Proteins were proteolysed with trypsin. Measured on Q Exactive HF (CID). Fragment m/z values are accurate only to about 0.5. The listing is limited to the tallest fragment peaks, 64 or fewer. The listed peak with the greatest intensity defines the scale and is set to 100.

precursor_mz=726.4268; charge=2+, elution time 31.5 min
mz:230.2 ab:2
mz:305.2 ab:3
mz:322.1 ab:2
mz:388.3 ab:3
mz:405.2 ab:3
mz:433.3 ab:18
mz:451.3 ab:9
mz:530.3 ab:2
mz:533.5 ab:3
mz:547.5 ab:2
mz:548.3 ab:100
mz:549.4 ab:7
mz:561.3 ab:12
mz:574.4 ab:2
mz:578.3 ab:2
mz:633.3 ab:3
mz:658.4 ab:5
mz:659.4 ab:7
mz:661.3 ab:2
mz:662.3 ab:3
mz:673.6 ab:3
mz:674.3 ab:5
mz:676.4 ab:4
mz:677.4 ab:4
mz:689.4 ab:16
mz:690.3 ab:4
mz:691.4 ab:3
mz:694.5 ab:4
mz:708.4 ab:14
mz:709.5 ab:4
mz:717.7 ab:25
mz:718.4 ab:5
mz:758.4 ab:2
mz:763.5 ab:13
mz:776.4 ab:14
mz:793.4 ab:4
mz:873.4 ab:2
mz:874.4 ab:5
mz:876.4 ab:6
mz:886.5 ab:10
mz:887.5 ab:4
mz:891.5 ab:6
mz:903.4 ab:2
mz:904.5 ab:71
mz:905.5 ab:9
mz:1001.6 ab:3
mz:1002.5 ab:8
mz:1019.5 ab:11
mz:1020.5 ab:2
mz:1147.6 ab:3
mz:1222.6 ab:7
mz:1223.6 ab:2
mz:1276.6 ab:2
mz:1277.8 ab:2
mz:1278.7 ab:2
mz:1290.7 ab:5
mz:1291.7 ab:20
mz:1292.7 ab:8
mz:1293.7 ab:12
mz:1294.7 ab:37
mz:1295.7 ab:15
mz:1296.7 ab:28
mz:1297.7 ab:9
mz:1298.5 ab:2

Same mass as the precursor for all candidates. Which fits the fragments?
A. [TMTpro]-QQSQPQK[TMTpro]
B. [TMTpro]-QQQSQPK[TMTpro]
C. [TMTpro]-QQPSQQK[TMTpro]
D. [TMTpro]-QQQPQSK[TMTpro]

B - [TMTpro]-QQQSQPK[TMTpro].

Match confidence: 0.99
Fragment matches: a(1) at 405.2, b(1) or y(1)-H2O at 433.3, y(1) at 451.3, y(2)-H2O at 530.3, y(2) at 548.3, y(2) 13C at 549.4, b(2) at 561.3, y(3)-H2O at 658.4, y(3)-NH3 at 659.4, a(3) at 661.3, y(3) at 676.4, b(3) at 689.4, b(3) 13C at 690.3, precursor-H2O^2+ at 717.7, b(4)-H2O at 758.4, y(4) at 763.5, b(4) at 776.4, y(5)-H2O at 873.4, y(5)-NH3 at 874.4, a(5) at 876.4, b(5)-H2O at 886.5, y(5) at 891.5, b(5) at 904.5, b(5) 13C at 905.5, y(6)-NH3 at 1002.5, y(6) at 1019.5, y(6) 13C at 1020.5